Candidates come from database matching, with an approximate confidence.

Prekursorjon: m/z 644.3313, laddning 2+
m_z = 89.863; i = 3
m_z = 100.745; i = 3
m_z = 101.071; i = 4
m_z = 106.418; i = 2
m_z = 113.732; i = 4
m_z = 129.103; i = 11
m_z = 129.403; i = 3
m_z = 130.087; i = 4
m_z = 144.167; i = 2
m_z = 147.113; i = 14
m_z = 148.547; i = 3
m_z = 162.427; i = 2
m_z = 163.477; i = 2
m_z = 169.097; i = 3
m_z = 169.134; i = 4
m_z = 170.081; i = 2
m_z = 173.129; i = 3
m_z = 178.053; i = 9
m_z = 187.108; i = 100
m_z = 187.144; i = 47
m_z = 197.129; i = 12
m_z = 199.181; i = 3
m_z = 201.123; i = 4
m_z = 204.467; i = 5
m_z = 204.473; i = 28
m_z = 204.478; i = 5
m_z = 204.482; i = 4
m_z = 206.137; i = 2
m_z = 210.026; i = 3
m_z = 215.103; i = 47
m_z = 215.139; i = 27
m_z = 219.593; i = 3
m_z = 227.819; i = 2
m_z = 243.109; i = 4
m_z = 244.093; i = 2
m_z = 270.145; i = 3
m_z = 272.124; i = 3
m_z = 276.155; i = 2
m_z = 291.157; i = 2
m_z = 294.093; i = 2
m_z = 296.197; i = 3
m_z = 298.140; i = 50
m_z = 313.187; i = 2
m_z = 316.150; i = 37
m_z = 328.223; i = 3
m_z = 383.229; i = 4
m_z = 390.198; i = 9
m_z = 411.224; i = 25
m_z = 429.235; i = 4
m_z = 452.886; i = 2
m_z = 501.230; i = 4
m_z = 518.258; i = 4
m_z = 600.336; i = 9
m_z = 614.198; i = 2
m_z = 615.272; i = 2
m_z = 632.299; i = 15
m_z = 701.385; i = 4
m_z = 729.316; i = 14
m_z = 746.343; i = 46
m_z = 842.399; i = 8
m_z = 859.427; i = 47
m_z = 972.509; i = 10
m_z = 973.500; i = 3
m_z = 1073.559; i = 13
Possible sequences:
  DVTLINNQNEK (confident, 99%)
Modifications: none; Monoisotopic mass: 1286.6466 Da; Precursor error: +1.1 ppm; Bonds covered: 9 of 10; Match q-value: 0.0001; Residues whose order the peaks leave open: D1-V2
Ions assigned: y1 = 147.113; y2 = 276.155; y3 = 390.198; y4 = 518.258; y5 = 632.299; y6 = 746.343; y7 = 859.427; y8 = 972.509; y9 = 1073.559; b2 = 215.103; b3 = 316.150; b4 = 429.235; y1-H2O = 129.103; y1-NH3 = 130.087; y4-NH3 = 501.230; y5-NH3 = 615.272; y6-NH3 = 729.316; y7-NH3 = 842.399; b3-H2O = 298.140; b4-H2O = 411.224; a2 = 187.108; internal VT-CO = 173.129; internal TL-CO = 187.144; internal TL-H2O = 197.129; internal VT = 201.123; internal TL = 215.139; internal NQ = 243.109; internal NE = 244.093; internal TLI = 328.223; Q immonium = 101.071

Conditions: The digest was prepared with trypsin. The instrument used was Q Exactive.